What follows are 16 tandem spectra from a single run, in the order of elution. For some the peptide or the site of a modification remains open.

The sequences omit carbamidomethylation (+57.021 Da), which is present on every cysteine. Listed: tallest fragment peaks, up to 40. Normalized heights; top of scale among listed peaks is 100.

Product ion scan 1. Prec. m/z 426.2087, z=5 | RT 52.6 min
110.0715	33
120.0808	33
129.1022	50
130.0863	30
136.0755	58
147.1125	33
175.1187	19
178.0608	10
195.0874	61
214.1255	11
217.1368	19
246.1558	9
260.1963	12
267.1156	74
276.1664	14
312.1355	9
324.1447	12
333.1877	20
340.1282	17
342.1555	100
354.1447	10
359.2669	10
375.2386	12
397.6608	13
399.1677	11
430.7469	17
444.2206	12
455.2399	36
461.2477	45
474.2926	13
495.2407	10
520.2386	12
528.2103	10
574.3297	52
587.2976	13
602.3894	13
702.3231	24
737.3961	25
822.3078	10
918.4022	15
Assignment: GHFLLSSGNHSDHYLQSAR isolated at M+1
Confidence in the match: 95%
Also possible: none close
Labelled peaks: 110.0715 is immonium H, 120.0808 is immonium F, 136.0755 is immonium Y, 175.1187 is y1, 195.0874 is b2, 246.1558 is y2, 324.1447 is b3-H2O, 333.1877 is y3, 342.1555 is b3, 444.2206 is y4-NH3, 455.2399 is b4, 461.2477 is y4, 495.2407 is y8++, 520.2386 is y14+++, 574.3297 is y5, 737.3961 is y6

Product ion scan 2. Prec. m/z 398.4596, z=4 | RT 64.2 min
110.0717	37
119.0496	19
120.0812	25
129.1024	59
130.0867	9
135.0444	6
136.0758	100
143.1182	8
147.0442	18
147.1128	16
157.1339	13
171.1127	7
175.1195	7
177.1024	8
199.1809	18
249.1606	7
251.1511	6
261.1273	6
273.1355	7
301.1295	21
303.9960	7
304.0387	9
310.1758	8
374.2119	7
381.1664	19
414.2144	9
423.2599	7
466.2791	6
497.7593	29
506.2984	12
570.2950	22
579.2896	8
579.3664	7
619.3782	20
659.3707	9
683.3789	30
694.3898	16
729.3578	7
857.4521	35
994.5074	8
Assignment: YGVIYHYDIYRK isolated at M+1
Confidence in the match: 98%
Also possible: none close
Labelled peaks: 110.0717 is immonium H, 129.1024 is y1-H2O, 130.0867 is y1-NH3, 136.0758 is immonium Y, 147.1128 is y1, 273.1355 is internal-YH-CO, 301.1295 is internal-YH, 414.2144 is internal-IYH, 466.2791 is y3, 497.7593 is y7++, 579.2896 is y8++, 579.3664 is y4, 694.3898 is y5, 857.4521 is y6, 994.5074 is y7

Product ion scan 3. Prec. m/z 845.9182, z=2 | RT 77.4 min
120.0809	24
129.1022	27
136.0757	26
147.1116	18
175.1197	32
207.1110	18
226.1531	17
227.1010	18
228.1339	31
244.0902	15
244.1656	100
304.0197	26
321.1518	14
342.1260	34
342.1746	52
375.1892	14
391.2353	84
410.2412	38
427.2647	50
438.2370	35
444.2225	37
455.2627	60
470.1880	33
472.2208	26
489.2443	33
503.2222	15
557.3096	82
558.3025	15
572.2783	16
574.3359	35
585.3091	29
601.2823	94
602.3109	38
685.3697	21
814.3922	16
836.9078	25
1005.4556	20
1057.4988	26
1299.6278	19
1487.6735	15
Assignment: AYREINEEISFYR isolated at M+1
Confidence in the match: 95%
Also possible: none close
Labelled peaks: 120.0809 is immonium F, 136.0757 is immonium Y, 175.1197 is y1, 207.1110 is a2, 503.2222 is b4-NH3, 685.3697 is y5, 836.9078 is precursor-NH3++, 1057.4988 is y8, 1299.6278 is y10

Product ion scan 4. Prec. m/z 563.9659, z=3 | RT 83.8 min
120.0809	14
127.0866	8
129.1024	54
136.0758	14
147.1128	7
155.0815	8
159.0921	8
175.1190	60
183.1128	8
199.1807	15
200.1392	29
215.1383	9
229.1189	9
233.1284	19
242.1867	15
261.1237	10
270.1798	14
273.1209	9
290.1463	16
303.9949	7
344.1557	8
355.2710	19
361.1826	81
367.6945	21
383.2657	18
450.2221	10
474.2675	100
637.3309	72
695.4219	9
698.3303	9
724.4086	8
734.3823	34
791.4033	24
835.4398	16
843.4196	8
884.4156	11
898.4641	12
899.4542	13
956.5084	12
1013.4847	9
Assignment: IKLIGSN[+0.9840]GDGPYLADR
Confidence in the match: 90%
Also possible: none close
Labelled peaks: 127.0866 is internal-GP-CO, 136.0758 is immonium Y, 155.0815 is internal-GP, 175.1190 is y1, 233.1284 is internal-PY-CO, 242.1867 is b2, 261.1237 is internal-PY, 273.1209 is y2-NH3, 290.1463 is y2, 344.1557 is y3-NH3, 355.2710 is b3, 361.1826 is y3, 367.6945 is y6++, 474.2675 is y4, 637.3309 is y5, 734.3823 is y6, 791.4033 is y7, 956.5084 is b10

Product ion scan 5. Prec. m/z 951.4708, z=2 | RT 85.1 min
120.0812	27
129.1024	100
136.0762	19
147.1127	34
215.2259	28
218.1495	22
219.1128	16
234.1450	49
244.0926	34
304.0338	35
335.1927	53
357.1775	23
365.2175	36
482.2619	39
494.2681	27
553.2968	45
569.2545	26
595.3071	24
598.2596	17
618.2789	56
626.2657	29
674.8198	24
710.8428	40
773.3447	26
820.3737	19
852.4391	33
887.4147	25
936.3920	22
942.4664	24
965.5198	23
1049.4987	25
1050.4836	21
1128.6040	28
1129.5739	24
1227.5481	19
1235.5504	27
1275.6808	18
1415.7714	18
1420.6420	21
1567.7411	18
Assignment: KAECHFYLGEIAFTSK isolated at M+1
Confidence in the match: 99%
Also possible: none close
Labelled peaks: 120.0812 is immonium F, 129.1024 is y1-H2O, 136.0762 is immonium Y, 147.1127 is y1, 219.1128 is internal-AF, 234.1450 is y2, 335.1927 is y3, 482.2619 is y4, 553.2968 is y5, 618.2789 is b10++, 626.2657 is b5, 674.8198 is b11++, 773.3447 is b6, 852.4391 is y8, 936.3920 is b7, 942.4664 is precursor-NH3++, 965.5198 is y9, 1049.4987 is b8, 1128.6040 is y10, 1235.5504 is b10, 1275.6808 is y11

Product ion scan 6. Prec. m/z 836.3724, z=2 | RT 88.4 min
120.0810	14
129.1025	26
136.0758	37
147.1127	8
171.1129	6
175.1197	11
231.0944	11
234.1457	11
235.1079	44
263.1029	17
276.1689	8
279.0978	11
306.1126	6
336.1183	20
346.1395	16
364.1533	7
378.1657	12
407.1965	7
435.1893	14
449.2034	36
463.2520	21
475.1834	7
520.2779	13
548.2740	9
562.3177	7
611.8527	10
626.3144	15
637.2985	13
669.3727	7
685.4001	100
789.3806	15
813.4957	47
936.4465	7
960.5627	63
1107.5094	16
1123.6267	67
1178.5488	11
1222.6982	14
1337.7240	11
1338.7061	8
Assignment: DFTEAGNFYYTQSK isolated at M+1
Confidence in the match: 99%
Also possible: none close
Labelled peaks: 120.0810 is immonium F, 129.1025 is y1-H2O, 136.0758 is immonium Y, 147.1127 is y1, 234.1457 is y2, 235.1079 is a2, 263.1029 is b2, 346.1395 is b3-H2O, 364.1533 is b3, 378.1657 is internal-FTE, 449.2034 is internal-FTEA, 463.2520 is y4, 475.1834 is b4-H2O, 626.3144 is y5, 789.3806 is y6, 936.4465 is y7, 1107.5094 is y9, 1178.5488 is y10

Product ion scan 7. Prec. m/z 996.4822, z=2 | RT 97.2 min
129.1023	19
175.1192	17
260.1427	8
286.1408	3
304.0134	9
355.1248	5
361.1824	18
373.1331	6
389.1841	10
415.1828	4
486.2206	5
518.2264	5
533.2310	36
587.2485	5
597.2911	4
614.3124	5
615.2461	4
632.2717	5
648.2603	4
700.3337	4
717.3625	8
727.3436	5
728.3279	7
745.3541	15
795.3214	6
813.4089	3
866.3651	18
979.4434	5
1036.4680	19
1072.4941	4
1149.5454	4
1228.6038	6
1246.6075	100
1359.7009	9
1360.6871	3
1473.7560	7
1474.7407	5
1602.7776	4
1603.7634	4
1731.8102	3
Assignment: MKEENLPIGIAFDGDADR isolated at M+1
Confidence in the match: 99%
Also possible: none close
Labelled peaks: 175.1192 is y1, 260.1427 is b2, 355.1248 is internal-EEN-H2O, 361.1824 is y3, 373.1331 is internal-EEN, 389.1841 is b3, 486.2206 is internal-EENL, 518.2264 is b4, 533.2310 is y5, 615.2461 is b5-NH3, 632.2717 is b5, 648.2603 is y6, 717.3625 is a6, 727.3436 is b6-H2O, 728.3279 is b6-NH3, 745.3541 is b6, 795.3214 is y7, 866.3651 is y8, 979.4434 is y9, 1036.4680 is y10, 1149.5454 is y11, 1228.6038 is y12-H2O, 1246.6075 is y12, 1359.7009 is y13, 1602.7776 is y15, 1731.8102 is y16

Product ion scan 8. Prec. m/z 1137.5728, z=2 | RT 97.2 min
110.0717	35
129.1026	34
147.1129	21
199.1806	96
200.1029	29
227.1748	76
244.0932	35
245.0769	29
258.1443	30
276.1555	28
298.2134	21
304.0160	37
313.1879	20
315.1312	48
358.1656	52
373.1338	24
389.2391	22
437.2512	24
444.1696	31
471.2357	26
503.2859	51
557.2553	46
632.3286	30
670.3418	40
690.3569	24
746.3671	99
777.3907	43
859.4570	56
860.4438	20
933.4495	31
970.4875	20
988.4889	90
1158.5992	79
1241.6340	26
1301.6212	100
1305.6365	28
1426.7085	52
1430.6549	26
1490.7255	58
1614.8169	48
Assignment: IIAQDELGQM[+15.9949]GIEINENIEK isolated at M+1
Confidence in the match: 99%
Also possible: none close
Labelled peaks: 129.1026 is y1-H2O, 147.1129 is y1, 199.1806 is a2, 200.1029 is internal-AQ, 227.1748 is b2, 244.0932 is internal-QD, 245.0769 is internal-DE, 258.1443 is y2-H2O, 276.1555 is y2, 298.2134 is b3, 313.1879 is internal-IAQ, 315.1312 is internal-AQD, 373.1338 is internal-QDE, 389.2391 is y3, 444.1696 is internal-AQDE, 503.2859 is y4, 632.3286 is y5, 670.3418 is b6, 746.3671 is y6, 859.4570 is y7, 970.4875 is y8-H2O, 988.4889 is y8, 1158.5992 is y10, 1241.6340 is y11-CH4SO, 1305.6365 is y11, 1426.7085 is y13-CH4SO, 1490.7255 is y13

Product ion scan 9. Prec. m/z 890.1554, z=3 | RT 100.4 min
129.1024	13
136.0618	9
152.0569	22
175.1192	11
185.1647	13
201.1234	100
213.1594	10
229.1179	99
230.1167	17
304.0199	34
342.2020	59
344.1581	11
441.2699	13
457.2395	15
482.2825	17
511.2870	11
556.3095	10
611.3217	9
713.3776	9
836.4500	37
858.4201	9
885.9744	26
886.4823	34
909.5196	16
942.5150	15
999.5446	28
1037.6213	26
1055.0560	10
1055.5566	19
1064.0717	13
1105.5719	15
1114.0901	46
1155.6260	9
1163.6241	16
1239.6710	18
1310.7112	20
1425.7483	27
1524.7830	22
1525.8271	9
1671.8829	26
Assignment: DILVTQNLVFVDASDKGKLEGHLR isolated at M+1
Confidence in the match: 99%
Also possible: none close
Labelled peaks: 175.1192 is y1, 185.1647 is internal-LV-CO, 201.1234 is a2, 213.1594 is internal-LV, 229.1179 is b2, 342.2020 is b3, 344.1581 is internal-TQN, 441.2699 is b4, 457.2395 is internal-TQNL, 482.2825 is y4, 611.3217 is y5, 713.3776 is y13++, 836.4500 is y15++, 885.9744 is y16++, 886.4823 is y16++ isotope, 909.5196 is y8, 942.5150 is y17++, 999.5446 is y18++, 1037.6213 is y9, 1055.0560 is y19-NH3++, 1055.5566 is y19-NH3++ isotope, 1105.5719 is y20-NH3++, 1114.0901 is y20++, 1163.6241 is y21++, 1239.6710 is y11, 1310.7112 is y12, 1425.7483 is y13, 1524.7830 is y14, 1671.8829 is y15

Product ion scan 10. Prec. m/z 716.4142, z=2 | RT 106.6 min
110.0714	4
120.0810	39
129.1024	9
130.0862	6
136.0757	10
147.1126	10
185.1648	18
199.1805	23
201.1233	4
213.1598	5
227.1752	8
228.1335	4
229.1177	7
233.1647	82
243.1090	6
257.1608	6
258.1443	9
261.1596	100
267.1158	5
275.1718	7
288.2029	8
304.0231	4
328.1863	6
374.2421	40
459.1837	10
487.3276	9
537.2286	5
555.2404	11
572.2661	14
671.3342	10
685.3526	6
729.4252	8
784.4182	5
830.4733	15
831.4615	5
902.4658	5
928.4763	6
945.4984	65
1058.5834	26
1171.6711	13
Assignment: FLLIN[+0.9840]TNQIVQK
Confidence in the match: 95%
Also possible: none close
Labelled peaks: 120.0810 is immonium F, 129.1024 is y1-H2O, 130.0862 is y1-NH3, 147.1126 is y1, 185.1648 is internal-IV-CO, 199.1805 is internal-LL-CO, 201.1233 is internal-IN[+0.9840]-CO, 213.1598 is internal-IV, 227.1752 is internal-LL, 228.1335 is internal-VQ, 229.1177 is internal-IN[+0.9840], 233.1647 is a2, 243.1090 is internal-NQ, 257.1608 is y2-H2O, 258.1443 is y2-NH3, 261.1596 is b2, 275.1718 is y2, 374.2421 is b3, 459.1837 is internal-N[+0.9840]TNQ, 487.3276 is b4, 729.4252 is y6, 830.4733 is y7, 928.4763 is b8-NH3, 945.4984 is b8, 1058.5834 is b9, 1171.6711 is y10

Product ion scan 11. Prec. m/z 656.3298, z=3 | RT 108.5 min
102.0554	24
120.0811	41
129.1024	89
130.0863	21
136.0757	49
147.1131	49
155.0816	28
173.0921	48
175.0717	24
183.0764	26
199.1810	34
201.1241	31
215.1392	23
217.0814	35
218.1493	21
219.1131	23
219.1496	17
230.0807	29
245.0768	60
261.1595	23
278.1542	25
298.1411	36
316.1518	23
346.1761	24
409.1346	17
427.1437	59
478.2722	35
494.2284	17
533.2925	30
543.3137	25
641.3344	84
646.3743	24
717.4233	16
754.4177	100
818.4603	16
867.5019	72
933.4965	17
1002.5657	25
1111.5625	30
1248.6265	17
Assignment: DSIADSKSDIDTALSDLAK isolated at M+2
Confidence in the match: 99%
Also possible: none close
Labelled peaks: 129.1024 is y1-H2O, 130.0863 is y1-NH3, 147.1131 is y1, 175.0717 is a2, 201.1241 is y2-NH3, 218.1493 is y2, 298.1411 is b3-H2O, 316.1518 is b3, 533.2925 is y5, 646.3743 is y6, 717.4233 is y7, 818.4603 is y8, 933.4965 is y9, 1248.6265 is y12

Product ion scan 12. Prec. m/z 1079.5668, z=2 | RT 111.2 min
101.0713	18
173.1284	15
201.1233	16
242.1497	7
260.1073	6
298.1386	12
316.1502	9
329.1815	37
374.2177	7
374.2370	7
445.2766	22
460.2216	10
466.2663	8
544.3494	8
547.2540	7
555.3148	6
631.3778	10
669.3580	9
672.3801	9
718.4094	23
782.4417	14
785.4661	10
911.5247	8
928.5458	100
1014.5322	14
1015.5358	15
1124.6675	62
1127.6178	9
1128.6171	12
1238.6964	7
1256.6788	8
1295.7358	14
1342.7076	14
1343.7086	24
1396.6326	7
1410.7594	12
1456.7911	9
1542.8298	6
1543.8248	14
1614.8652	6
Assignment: SLQMSSLDGNPVPISSVANIK isolated at M+1
Confidence in the match: 99%
Also possible: none close
Labelled peaks: 101.0713 is immonium Q, 173.1284 is a2, 201.1233 is b2, 242.1497 is internal-LQ, 260.1073 is internal-QM, 298.1386 is internal-SLD-H2O, 316.1502 is internal-SLD, 329.1815 is b3, 374.2370 is y3, 445.2766 is y4, 460.2216 is b4, 544.3494 is y5, 547.2540 is b5, 555.3148 is internal-PISSVA, 631.3778 is y6, 718.4094 is y7, 911.5247 is y9-NH3, 928.5458 is y9, 1124.6675 is y11, 1295.7358 is y13, 1410.7594 is y14

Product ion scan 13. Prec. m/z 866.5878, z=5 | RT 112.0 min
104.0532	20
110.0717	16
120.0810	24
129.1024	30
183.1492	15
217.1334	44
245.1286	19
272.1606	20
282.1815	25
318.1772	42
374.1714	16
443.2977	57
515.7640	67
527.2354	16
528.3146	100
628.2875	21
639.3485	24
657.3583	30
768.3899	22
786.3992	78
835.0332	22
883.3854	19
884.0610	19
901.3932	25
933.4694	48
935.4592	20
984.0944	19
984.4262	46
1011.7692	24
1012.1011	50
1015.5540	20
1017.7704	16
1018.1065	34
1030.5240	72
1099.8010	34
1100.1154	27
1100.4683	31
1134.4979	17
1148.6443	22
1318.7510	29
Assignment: FNQHTSWPIQAGHGCIGCSEPHFWDTMNPFEEPIGNK isolated at M+3
Confidence in the match: 80%
Also possible: FNQHTSWPIQAGHGCIGCSEPHFWDTMN[+0.9840]PFEEPIGNK isolated at M+2, probability 5%
The extra dalton could be deamidation or an isotope peak.
Labelled peaks under the best match: 104.0532 is immonium M, 110.0717 is immonium H, 120.0810 is immonium F, 129.1024 is y1-H2O, 217.1334 is internal-PF-CO, 245.1286 is internal-PF, 318.1772 is y3, 374.1714 is internal-PFE, 515.7640 is y9++, 527.2354 is b4, 528.3146 is y5, 628.2875 is b5, 639.3485 is y6-H2O, 657.3583 is y6, 768.3899 is y7-H2O, 786.3992 is y7, 883.3854 is b7-H2O, 901.3932 is b7, 933.4694 is y8, 984.0944 is b25+++, 984.4262 is b25+++ isotope, 1017.7704 is b26+++, 1018.1065 is b26+++ isotope, 1030.5240 is y9, 1134.4979 is b20++

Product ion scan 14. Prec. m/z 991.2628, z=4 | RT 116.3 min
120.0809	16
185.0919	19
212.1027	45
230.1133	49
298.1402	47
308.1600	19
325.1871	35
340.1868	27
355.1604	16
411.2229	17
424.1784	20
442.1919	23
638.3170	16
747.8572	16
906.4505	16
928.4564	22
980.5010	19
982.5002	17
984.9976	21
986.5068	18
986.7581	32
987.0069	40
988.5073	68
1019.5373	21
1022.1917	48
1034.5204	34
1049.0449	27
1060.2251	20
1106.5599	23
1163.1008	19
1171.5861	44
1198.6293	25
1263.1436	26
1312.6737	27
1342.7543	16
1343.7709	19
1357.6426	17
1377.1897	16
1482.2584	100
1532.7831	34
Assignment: QTISGPAEITPLEVEALDKIFTLHADHGQNASTTTVR isolated at M+1
Confidence in the match: 90%
Also possible: none close
Labelled peaks: 120.0809 is immonium F, 212.1027 is b2-H2O, 230.1133 is b2, 298.1402 is internal-PAE, 325.1871 is b3-H2O, 340.1868 is internal-PLE, 355.1604 is internal-GPAE, 411.2229 is internal-PAEI, 638.3170 is b7-NH3, 747.8572 is y14++, 928.4564 is y17++, 980.5010 is b10-H2O, 984.9976 is y18++, 986.5068 is precursor-H2O++++, 986.7581 is precursor-NH3++++, 987.0069 is precursor-NH3++++ isotope, 988.5073 is y27+++, 1022.1917 is y28+++, 1034.5204 is y10, 1049.0449 is y19++, 1106.5599 is y20++, 1163.1008 is y21++, 1171.5861 is y11, 1198.6293 is y22++, 1263.1436 is y23++, 1312.6737 is y24++, 1357.6426 is y13, 1377.1897 is y25++, 1482.2584 is y27++, 1532.7831 is y28++

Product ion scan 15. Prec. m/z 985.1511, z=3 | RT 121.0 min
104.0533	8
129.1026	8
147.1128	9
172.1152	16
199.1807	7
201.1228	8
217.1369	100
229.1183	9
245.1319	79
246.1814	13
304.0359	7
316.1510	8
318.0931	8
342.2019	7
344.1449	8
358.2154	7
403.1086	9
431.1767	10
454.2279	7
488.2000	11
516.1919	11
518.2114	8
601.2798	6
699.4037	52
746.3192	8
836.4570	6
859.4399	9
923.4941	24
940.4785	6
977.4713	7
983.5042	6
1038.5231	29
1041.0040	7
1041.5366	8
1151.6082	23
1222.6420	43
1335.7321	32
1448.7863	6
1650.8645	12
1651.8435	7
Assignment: MLIDDN[+0.9840]GLDSDLSDIIALDSHPNIEVK
Confidence in the match: 90%
Also possible: none close
Labelled peaks: 104.0533 is immonium M, 129.1026 is y1-H2O, 147.1128 is y1, 201.1228 is internal-LS, 217.1369 is a2, 229.1183 is internal-ID, 245.1319 is b2, 246.1814 is y2, 316.1510 is internal-LDS, 318.0931 is internal-DSD, 342.2019 is internal-LID, 344.1449 is internal-IDD, 358.2154 is b3, 403.1086 is internal-DDN[+0.9840]G, 431.1767 is internal-LDSD, 454.2279 is internal-PNIE, 699.4037 is y6, 836.4570 is y7, 923.4941 is y8, 983.5042 is y18++, 1038.5231 is y9, 1151.6082 is y10, 1222.6420 is y11, 1335.7321 is y12, 1650.8645 is y15

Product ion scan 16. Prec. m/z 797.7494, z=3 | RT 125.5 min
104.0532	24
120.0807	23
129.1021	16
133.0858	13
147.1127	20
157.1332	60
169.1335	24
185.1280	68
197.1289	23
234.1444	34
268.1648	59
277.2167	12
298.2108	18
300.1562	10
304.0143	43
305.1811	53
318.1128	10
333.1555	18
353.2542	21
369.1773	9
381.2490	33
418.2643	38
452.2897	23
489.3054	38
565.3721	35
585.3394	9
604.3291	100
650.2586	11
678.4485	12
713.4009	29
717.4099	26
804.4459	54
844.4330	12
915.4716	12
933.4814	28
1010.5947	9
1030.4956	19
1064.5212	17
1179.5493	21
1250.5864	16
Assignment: AIIPVAIFGQMADMESIN[+0.9840]AIASK
Confidence in the match: 99%
Also possible: none close
Labelled peaks: 104.0532 is immonium M, 120.0807 is immonium F, 129.1021 is y1-H2O, 147.1127 is y1, 157.1332 is a2, 169.1335 is internal-PV-CO, 185.1280 is b2, 197.1289 is internal-PV, 234.1444 is y2, 268.1648 is internal-PVA, 298.2108 is b3, 300.1562 is internal-IN[+0.9840]A, 305.1811 is y3, 318.1128 is internal-MAD, 333.1555 is internal-FGQ, 381.2490 is internal-IPVA, 418.2643 is y4, 489.3054 is y5, 565.3721 is b6, 585.3394 is internal-PVAIFG, 604.3291 is y6, 678.4485 is b7, 717.4099 is y7, 804.4459 is y8, 915.4716 is y9-H2O, 933.4814 is y9, 1010.5947 is b10, 1064.5212 is y10, 1179.5493 is y11, 1250.5864 is y12

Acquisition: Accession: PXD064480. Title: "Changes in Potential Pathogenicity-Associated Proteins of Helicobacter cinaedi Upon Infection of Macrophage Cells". Sample: Helicobacter cinaedi CCUG 18818 = ATCC BAA-847. Conditions of this sample: strain: ATCC BAA-847. The digest was prepared with trypsin. Data acquired on Q Exactive HF.